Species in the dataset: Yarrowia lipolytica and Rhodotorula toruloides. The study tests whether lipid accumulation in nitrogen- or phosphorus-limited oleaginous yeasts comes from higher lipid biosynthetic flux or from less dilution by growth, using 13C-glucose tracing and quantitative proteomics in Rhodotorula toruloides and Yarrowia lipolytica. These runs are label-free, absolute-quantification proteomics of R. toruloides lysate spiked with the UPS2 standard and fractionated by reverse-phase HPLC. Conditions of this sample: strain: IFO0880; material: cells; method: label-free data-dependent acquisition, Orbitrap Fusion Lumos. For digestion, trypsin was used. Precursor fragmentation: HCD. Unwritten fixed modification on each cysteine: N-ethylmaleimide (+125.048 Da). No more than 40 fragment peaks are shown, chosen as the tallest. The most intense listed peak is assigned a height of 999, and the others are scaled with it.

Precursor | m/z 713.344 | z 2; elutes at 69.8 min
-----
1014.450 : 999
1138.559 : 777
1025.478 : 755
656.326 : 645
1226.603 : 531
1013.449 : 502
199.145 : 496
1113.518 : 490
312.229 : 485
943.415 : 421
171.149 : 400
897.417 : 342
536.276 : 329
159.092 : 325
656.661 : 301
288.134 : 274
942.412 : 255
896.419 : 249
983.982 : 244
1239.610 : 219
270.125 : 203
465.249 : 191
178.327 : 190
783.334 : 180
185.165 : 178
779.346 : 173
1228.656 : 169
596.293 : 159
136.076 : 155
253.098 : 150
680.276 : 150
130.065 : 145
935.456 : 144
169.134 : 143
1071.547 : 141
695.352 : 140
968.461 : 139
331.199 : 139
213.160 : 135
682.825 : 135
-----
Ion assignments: 465.249: y4; 596.293: y5; 695.352: y6; 897.417: y8; 968.461: y9; 1025.478: y10; 1138.559: y11; 1239.610: y12; 288.134: b2; 270.125: b2-H2O; 159.092: imm W
Best hit: WTLGASDVMFNGK
Confidence: almost certain, 99%
Chemical formula: C64H96N16O19S
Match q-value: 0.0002
Measured neutral mass: 1424.673 Da